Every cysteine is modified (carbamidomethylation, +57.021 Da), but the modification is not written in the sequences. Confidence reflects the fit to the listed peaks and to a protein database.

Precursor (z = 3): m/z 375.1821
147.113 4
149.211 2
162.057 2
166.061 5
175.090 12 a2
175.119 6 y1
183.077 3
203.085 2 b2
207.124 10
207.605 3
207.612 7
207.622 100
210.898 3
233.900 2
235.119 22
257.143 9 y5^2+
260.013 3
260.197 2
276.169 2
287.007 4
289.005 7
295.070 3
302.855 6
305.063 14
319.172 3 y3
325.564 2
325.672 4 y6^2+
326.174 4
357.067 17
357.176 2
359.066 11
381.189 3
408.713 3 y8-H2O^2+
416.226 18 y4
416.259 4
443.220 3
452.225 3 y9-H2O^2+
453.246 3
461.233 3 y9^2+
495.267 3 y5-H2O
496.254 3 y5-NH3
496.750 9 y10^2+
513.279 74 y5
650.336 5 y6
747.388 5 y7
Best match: MASSPHPPGSR
Chance of being right: 0.99
Alternative assignments: none
Modifications: none
Chemical formula: C46H74N16O15S
Monoisotopic mass: 1122.5240 Da
Precursor error: +0.4 ppm
Organism: Mus musculus
Precursor neutral mass: 1122.524 Da
Order not fixed by the main ion series: G9-S10

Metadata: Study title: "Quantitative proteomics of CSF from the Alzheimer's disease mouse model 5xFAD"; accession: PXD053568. Biological source: Mus musculus. The sample: material: cerebrospinal fluid. Peptides were produced with trypsin as the protease. Instrument: Q Exactive HF (fragmentation by HCD).